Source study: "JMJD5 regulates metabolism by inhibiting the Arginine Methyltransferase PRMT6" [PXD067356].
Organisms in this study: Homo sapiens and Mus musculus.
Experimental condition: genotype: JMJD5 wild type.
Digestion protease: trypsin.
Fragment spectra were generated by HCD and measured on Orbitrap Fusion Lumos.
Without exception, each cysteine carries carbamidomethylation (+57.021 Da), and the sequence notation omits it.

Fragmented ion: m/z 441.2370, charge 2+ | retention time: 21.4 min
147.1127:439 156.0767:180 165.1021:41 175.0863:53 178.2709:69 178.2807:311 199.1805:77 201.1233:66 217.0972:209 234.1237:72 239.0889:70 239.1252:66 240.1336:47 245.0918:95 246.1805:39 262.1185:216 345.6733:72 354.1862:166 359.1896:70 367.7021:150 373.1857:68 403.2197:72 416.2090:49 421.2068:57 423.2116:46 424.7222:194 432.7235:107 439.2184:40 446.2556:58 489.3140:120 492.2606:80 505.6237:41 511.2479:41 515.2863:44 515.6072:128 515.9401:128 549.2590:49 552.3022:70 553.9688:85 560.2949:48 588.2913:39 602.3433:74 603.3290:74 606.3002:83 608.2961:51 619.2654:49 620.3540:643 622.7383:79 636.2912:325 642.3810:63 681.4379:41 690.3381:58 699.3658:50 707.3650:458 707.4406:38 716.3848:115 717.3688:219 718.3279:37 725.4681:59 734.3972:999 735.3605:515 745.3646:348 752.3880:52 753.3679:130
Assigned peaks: 147.1127 -> y1; 234.1237 -> a2; 245.0918 -> b2-NH3; 246.1805 -> y2; 262.1185 -> b2; 359.1896 -> y6-NH3²⁺; 367.7021 -> y6²⁺; 432.7235 -> parent-NH3²⁺; 489.3140 -> y4; 549.2590 -> b4; 602.3433 -> y5-H2O; 603.3290 -> y5-NH3; 608.2961 -> a5; 619.2654 -> b5-NH3; 620.3540 -> y5; 636.2912 -> b5; 707.3650 -> a6; 716.3848 -> y6-H2O; 717.3688 -> y6-NH3; 718.3279 -> b6-NH3; 734.3972 -> y6; 735.3605 -> b6
Top candidate: FNMRSVK
Est. probability: 0.99
Modified residues: none; Molecular formula: C38H64N12O10S; Calculated monoisotopic mass: 880.4589 Da; Mass error: +0.6 ppm; Matched intensity: 57%; Backbone bonds with an ion: 6 of 6; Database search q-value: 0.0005